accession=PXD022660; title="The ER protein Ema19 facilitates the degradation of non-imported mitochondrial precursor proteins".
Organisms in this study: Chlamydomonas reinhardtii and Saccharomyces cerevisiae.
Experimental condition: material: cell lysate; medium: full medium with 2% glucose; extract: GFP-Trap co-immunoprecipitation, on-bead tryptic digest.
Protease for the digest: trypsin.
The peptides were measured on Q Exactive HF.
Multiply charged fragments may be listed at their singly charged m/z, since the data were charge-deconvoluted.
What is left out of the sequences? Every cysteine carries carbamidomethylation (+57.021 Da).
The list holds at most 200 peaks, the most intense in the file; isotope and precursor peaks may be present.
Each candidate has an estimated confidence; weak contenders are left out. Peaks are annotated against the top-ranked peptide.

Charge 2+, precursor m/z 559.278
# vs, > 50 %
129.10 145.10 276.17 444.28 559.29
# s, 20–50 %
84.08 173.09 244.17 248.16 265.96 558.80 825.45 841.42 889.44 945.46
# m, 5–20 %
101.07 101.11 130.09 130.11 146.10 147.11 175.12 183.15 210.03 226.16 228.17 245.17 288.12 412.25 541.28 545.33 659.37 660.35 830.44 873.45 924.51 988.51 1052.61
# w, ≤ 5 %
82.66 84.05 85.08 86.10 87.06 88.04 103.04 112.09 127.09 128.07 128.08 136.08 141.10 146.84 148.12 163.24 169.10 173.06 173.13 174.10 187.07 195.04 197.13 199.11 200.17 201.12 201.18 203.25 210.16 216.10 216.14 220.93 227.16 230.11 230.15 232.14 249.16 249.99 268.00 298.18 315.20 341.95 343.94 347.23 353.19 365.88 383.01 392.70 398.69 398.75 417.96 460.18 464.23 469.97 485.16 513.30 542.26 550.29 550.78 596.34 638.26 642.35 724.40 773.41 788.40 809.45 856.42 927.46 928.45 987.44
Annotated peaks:
84.08: Imm-K-NH3
85.08: Imm-K-NH3 isotope
87.06: Imm-N
88.04: Imm-D
101.11: Imm-K
129.10: y1-H2O+
130.09: y1-NH3+
130.11: y1-H2O+ isotope
145.10: a2+
146.10: a2+ isotope
147.11: y1+
148.12: y1+ isotope
173.09: b2+
174.10: b2+ isotope
230.15: y2-H2O+
248.16: y2+
249.16: y2+ isotope
288.12: b3+
298.18: int TPV
347.23: y3+
444.28: y4+
464.23: y9-H2O++
545.33: y5+
659.37: y6+
773.41: y7+
830.44: y8+
927.46: y9-H2O+
928.45: y9-NH3+
945.46: y9+
Candidate sequences:
#1 TADGNNTPVTK | 0.99
Modified residues: none | Formula: C45H76N14O19 | Calculated mass: 1116.5411 Da | Share of listed intensity explained: 47% | Backbone bonds with an ion: 9 of 10 | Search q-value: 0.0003 | Protein match: tRNA (guanine(37)-N(1))-methyltransferase (TRM5, P38793) | Organism: Saccharomyces cerevisiae | Measured neutral mass: 1116.541 Da | Order not fixed by the main ion series: T1-A2